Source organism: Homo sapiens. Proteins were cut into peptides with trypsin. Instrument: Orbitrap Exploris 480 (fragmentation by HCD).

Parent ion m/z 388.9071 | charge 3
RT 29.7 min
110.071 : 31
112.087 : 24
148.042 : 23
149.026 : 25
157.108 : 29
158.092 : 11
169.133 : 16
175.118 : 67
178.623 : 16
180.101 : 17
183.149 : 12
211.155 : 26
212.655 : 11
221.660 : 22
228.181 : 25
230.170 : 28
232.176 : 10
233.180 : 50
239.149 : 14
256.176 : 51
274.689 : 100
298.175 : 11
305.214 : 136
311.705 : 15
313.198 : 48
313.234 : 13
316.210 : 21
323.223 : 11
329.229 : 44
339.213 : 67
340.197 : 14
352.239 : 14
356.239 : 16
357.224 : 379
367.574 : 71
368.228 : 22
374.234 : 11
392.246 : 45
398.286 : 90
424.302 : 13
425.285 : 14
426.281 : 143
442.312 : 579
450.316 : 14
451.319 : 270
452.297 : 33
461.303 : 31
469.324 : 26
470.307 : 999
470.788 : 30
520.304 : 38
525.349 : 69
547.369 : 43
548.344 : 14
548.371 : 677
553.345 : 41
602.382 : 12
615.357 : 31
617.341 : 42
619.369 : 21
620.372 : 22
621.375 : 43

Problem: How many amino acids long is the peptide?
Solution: A total of 7 residues.

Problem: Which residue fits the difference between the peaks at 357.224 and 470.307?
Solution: The two peaks differ by 113.083; this matches leucine or isoleucine (L/I), residue mass 113.084.

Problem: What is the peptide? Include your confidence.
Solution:
* RVTIM(+15.99)PK(+304.21) [98%]

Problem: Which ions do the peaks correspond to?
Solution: 112.087 R-NH3 immonium | 228.181 a2 | 239.149 b2-NH3 | 256.176 b2 | 274.689 y2^2 | 305.214 tag ion | 329.229 a3 | 339.213 b3-H2O | 340.197 b3-NH3 | 357.224 b3 | 367.574 precursor-CH4SO^3 | 442.312 a4 | 451.319 y1 | 452.297 b4-H2O | 470.307 b4 | 548.371 y2 | 553.345 b5-CH4SO | 617.341 b5

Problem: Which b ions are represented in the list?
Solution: b2, b3, b4 and b5.

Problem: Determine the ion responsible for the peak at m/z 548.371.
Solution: The ion y2 accounts for m/z 548.371: the last 2 residues (PK), charge 1+.

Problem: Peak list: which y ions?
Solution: y1 and y2.

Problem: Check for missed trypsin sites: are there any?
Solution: Missed cleavages: 1; C-terminal to R1.